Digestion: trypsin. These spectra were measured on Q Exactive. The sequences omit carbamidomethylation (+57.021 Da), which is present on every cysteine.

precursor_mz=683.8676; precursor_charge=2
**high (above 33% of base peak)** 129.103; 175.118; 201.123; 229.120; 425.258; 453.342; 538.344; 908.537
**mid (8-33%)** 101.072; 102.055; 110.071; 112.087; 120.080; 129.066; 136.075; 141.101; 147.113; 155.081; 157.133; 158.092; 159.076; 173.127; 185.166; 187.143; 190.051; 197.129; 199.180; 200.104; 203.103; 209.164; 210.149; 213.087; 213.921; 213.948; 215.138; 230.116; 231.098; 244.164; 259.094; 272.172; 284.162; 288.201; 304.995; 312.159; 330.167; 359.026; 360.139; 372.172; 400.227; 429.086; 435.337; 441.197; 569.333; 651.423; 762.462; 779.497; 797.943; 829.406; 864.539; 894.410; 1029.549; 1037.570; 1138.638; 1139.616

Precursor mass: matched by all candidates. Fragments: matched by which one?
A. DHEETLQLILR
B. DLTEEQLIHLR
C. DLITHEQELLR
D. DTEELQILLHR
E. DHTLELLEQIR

Answer: B
Number of matched b and y ions: 2 for A, 12 for B, 4 for C, 6 for D and 2 for E.

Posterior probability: 99%
Interpreted peaks:
101.072 → imm(Q)
102.055 → imm(E)
110.071 → imm(H)
112.087 → imm(R-NH3)
158.092 → y1-NH3
175.118 → y1
187.143 → internal-LT-CO
197.129 → internal-LT-H2O
201.123 → a2
203.103 → internal-TE-CO
213.087 → internal-TE-H2O
215.138 → internal-LT
229.120 → b2
231.098 → internal-TE
259.094 → internal-EE
288.201 → y2
312.159 → b3-H2O
330.167 → b3
360.139 → internal-TEE
425.258 → y3
441.197 → b4-H2O
538.344 → y4
651.423 → y5
762.462 → y6-NH3
779.497 → y6
829.406 → b7
908.537 → y7
1037.570 → y8
1138.638 → y9